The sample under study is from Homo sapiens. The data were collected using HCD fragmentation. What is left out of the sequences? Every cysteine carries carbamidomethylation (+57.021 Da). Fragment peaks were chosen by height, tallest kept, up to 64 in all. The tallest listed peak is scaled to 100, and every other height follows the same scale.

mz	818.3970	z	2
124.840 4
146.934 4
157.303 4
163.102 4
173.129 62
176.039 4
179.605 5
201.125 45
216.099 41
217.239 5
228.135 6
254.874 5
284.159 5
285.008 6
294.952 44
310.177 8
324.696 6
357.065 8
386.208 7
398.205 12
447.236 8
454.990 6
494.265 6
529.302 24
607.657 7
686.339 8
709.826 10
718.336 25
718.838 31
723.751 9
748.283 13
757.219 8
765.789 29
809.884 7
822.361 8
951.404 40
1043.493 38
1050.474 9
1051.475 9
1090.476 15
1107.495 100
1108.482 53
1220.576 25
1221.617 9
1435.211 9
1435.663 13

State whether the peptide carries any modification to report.
Yep: oxidation on M10.

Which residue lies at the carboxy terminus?
Lysine, written K.

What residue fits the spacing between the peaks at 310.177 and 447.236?
With a residue mass of 137.059, histidine (H) matches the gap of 137.059.

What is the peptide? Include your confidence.
TVTNLGVENM(ox)NHYK, firm

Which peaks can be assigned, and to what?
173.13 [a2] | 201.13 [b2] | 216.10 [internal-TN] | 228.14 [internal-NL] | 284.16 [b3-H2O] | 310.18 [y2] | 386.21 [internal-TNLG] | 398.21 [b4-H2O] | 447.24 [y3] | 529.30 [b5] | 686.34 [y12-CH4SO^2] | 709.83 [y12-NH3^2] | 718.34 [y12^2] | 718.84 [y12^2+i] | 809.88 [precursor-NH3^2] | 822.36 [y6] | 951.40 [y7] | 1043.49 [y9-CH4SO] | 1050.47 [y8] | 1051.48 [y8+i] | 1090.48 [y9-NH3] | 1107.50 [y9] | 1220.58 [y10] | 1435.66 [y12]

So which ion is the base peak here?
m/z 1107.495 is identified as y9, representing the last 9 residues (GVENMNHYK), charge 1+.

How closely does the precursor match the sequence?
Theoretical m/z = 818.3934, thus error = +4.4 ppm.

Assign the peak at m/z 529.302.
At m/z 529.302 the ion is b5, which denotes the first 5 residues (TVTNL), charge 1+.

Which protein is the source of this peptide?
Tyrosine-protein phosphatase non-receptor type 9 (PTPN9, P43378), residues 430 to 443.